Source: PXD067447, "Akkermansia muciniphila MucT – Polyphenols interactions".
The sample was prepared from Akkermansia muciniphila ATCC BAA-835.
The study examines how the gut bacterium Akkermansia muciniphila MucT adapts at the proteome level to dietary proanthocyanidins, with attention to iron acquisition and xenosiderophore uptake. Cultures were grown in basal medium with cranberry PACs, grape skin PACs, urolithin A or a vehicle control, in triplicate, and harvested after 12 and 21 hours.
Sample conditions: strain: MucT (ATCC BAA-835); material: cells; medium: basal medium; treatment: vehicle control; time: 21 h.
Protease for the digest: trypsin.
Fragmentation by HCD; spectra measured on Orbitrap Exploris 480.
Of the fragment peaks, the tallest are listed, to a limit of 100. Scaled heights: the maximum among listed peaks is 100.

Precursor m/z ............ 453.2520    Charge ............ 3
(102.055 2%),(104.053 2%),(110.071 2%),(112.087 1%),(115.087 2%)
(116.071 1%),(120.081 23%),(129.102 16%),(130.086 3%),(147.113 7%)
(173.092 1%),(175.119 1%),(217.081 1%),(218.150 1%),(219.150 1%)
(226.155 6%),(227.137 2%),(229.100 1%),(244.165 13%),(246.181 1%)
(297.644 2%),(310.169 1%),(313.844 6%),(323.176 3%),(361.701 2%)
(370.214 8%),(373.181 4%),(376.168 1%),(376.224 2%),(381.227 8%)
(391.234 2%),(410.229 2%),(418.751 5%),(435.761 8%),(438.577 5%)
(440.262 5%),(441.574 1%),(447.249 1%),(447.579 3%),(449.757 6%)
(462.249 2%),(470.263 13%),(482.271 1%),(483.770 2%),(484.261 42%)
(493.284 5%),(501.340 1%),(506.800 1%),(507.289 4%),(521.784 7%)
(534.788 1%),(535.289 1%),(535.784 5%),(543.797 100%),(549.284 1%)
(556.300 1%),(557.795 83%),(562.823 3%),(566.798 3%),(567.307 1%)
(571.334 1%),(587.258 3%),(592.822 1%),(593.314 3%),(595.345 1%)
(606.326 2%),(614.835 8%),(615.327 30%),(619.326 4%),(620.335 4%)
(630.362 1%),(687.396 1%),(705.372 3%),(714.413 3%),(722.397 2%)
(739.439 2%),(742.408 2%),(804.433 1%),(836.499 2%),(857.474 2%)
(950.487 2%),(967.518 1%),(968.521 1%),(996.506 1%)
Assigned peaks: y1 +K (147.113); y2 +P (244.165); y3 +F (391.234); y5 +PM (619.326); y5^2 (310.169); y8^2 +PLR (493.284); y9^2 +R (571.334); y9^3 (381.227); b2 +TD (217.081); b3 +R (373.181); b6^2 +PLR (370.214); b8 +PM (967.518); b8^2 (484.261); b9^2 +F (557.795); b10^2 +P (606.326); y1-H2O (129.102); y1-NH3 (130.086); y2-H2O (226.155); y2-NH3 (227.137); y9-NH3^2 (562.823); y10-NH3^2 (620.335); b6-NH3 (722.397); b6-NH3^2 (361.701); b7-NH3^2 (410.229); b8-NH3 (950.487); b9-NH3^2 (549.284); precursor-H2O^3 (447.249); precursor-NH3^3 (447.579); PM internal (229.100); PMF internal (376.168); DRPL internal (482.271); PLRPMF internal (742.408); imm(M) (104.053); imm(R-NH3) (112.087); imm(F) (120.081); b8 isotope (968.521)
Interpretation: TDRPLRPMFPK
Confidence: 99%
Elemental formula: C61H100N18O15S
Theoretical neutral mass: 1356.7336 Da
Share of listed intensity explained: 50%
Bond coverage: 6 of 10
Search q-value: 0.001
Protein: Polyribonucleotide nucleotidyltransferase (pnp, B2UNA9)
Position in protein: 94-104
Taxon: Akkermansia muciniphila
Measured neutral mass: 1356.734 Da
Residues the ladder does not order: T1-D2, P4-R6, P7-M8